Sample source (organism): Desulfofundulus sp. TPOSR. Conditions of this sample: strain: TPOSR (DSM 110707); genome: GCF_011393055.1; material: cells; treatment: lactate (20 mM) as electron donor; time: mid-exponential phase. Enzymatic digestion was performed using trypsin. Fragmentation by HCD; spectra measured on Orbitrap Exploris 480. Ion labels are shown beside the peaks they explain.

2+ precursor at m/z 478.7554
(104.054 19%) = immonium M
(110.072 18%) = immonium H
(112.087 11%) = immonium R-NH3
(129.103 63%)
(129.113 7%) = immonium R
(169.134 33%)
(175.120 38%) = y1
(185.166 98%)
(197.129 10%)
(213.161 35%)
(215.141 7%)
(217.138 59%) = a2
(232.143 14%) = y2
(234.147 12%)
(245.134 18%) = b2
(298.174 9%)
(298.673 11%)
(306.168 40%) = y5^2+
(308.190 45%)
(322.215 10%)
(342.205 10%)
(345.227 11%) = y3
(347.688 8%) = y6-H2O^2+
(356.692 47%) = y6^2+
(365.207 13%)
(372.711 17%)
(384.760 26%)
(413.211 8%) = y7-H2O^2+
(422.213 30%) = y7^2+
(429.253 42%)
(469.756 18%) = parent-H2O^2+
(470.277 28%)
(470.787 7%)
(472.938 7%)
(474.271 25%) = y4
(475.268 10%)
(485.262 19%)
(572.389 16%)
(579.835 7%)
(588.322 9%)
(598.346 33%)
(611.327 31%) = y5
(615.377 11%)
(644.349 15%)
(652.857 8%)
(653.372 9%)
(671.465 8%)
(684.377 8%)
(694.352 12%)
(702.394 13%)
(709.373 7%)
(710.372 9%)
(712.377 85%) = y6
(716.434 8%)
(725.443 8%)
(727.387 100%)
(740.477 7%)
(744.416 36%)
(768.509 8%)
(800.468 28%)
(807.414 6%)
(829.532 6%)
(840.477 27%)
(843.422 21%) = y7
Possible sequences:
#1 IMTHELGR - 99%
Modifications: none; Elemental formula: C40H69N13O12S; Theoretical neutral mass: 955.4909 Da; Precursor mass error: +5.5 ppm; Intensity explained: 36%; Cleavages seen: 7 of 7; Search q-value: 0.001; Precursor neutral mass: 955.496 Da